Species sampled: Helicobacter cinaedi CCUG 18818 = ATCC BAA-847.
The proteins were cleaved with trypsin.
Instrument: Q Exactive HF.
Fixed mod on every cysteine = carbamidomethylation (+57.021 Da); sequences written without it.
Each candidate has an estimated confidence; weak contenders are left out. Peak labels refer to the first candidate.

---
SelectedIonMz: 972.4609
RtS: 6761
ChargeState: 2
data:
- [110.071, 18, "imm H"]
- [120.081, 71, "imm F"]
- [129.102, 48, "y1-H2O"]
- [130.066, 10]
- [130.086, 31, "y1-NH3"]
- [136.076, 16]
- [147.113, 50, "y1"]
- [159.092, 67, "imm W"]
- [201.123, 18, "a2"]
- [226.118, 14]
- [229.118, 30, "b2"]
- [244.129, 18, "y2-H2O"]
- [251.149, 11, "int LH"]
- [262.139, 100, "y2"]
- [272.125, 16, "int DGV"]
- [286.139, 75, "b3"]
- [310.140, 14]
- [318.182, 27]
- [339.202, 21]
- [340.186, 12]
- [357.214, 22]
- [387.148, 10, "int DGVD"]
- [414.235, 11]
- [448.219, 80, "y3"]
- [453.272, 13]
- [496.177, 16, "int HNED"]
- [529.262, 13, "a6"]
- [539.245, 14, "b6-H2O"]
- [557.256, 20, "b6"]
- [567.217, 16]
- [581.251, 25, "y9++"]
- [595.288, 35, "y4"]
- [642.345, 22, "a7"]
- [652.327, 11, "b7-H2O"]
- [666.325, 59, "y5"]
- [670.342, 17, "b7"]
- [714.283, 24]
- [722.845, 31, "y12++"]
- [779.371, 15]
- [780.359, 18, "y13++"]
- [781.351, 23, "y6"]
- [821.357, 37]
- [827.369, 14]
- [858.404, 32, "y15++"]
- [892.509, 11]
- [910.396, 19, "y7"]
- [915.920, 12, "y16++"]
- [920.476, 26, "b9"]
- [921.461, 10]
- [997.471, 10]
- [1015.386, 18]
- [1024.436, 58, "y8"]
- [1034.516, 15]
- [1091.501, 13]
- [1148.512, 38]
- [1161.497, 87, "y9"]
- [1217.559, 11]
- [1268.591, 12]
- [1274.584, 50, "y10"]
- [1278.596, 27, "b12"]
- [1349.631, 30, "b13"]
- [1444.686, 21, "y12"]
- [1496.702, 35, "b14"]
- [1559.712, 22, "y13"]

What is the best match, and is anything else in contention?
LDGVDGLLHNEDAFWDK (confident)

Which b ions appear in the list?
b2, b3, b6, b7, b9, b12, b13 and b14.

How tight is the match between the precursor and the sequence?
The calculated m/z comes out at 972.4603, for an error of +0.6 ppm.

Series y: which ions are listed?
y1, y2, y3, y4, y5, y6, y7, y8, y9, y10, y12, y13, y15 and y16.